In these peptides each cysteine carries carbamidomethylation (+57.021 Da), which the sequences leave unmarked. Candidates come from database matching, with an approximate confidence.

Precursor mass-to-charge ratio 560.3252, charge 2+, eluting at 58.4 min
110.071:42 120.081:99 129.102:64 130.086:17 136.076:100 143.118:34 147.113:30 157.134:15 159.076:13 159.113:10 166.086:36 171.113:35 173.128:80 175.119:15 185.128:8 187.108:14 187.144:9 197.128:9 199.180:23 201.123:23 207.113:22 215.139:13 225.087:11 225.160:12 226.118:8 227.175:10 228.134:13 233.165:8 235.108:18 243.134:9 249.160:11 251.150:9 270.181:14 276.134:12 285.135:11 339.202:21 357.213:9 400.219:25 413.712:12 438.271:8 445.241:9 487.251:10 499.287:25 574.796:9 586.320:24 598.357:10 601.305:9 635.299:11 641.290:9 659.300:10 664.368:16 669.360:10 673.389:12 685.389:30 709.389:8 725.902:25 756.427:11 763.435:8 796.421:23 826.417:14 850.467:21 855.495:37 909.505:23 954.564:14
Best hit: GLYLAGDIAVK
Assignment confidence: 0.90
Precursor error: +2.0 ppm; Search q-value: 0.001; Organism: Sulfurospirillum multivorans; Precursor neutral mass: 1118.636 Da; Stretches of unproven order: G1-L2, Y3-L4, A5-V10
Peaks accounted for: 129.102 is y1-H2O, 130.086 is y1-NH3, 136.076 is immonium Y, 143.118 is a2, 147.113 is y1, 171.113 is b2, 673.389 is y7
Further peaks fit a co-eluting peptide: DATASNVILSYNTAIK (3+, m/z 560.97): 659.300 is b7, 709.389 is y6, 796.421 is y7, 909.505 is y8

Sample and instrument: Species in the dataset: Sulfurospirillum multivorans and Sulfurospirillum cavolei NBRC 109482. Recorded for this sample: material: cells; extract: crude extract, short SDS gel cleanup. Enzyme used for proteolysis: trypsin. Spectra were acquired by HCD fragmentation; the instrument was Orbitrap Fusion.